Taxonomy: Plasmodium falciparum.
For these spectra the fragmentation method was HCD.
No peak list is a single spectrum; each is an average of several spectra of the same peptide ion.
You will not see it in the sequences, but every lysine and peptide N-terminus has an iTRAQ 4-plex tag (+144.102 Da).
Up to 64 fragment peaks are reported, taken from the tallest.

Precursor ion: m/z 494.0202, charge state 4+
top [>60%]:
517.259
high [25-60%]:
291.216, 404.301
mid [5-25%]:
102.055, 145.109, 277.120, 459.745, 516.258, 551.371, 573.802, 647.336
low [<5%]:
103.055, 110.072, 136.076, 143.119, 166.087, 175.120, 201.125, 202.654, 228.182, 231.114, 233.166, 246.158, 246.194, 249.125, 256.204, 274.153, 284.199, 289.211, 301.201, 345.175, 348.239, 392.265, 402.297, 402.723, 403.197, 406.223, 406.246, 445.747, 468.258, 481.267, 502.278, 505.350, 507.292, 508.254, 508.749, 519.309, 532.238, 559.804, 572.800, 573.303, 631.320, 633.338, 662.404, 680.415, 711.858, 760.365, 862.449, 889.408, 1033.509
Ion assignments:
291.216 y1 +K
404.301 y2 +L
202.654 y2^2
551.371 y3 +F
680.415 y4 +E
274.153 b1 +E
403.197 b2 +E
532.238 b3 +E
402.723 b4^2 +K
459.745 b5^2 +N
1033.509 b6 +D
517.259 b6^2
573.802 b7^2 +L
647.336 b8^2 +F
711.858 b9^2 +E
662.404 y4-H2O
508.254 b6-H2O^2
508.749 b6-NH3^2
246.158 a1
249.125 int(FE-CO)
277.120 int(FE)
502.278 int(KND)
631.320 int(EKND)
102.055 Imm-E
145.109 whole tag
Match: EEEKNDLFEFLK (secure)
PTMs: only the fixed ones
Explained intensity: 76%